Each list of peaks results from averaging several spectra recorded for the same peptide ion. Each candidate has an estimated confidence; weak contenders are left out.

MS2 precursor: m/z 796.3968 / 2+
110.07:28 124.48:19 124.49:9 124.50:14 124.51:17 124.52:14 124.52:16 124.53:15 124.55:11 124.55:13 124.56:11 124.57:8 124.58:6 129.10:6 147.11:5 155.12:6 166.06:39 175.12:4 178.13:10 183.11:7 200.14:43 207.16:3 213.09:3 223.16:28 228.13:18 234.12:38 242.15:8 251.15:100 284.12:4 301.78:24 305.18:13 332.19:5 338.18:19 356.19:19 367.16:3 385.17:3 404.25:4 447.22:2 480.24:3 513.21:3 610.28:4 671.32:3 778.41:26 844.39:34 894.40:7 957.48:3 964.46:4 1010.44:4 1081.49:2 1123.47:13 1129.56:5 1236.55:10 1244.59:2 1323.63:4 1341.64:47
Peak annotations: 110.07 imm. H | 129.10 y1-H2O | 147.11 y1 | 223.16 a2 | 251.15 b2 | 284.12 int PDA | 332.19 y4 | 385.17 int PDAT | 447.22 y5 | 513.21 int PHYD | 610.28 y6 | 671.32 y13²⁺ | 844.39 y8 | 957.48 y9 | 1129.56 y11 | 1244.59 y12 | 1323.63 y13-H2O | 1341.64 y13
Best candidate: LHPDATLPHYDAGGK - secure
Elemental formula: C71H106N20O22 | Theoretical neutral mass: 1590.7791 Da | Share of listed intensity explained: 37% | From protein: Uncharacterized protein YahJ (yahJ, P77554) | Residues: 97-111 | Organism: Escherichia coli | Residues the ladder does not order: L1-H2, A5-T6, P8-H9, A12-G14

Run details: The sample analysed here came from Escherichia coli. Ions fragmented via HCD.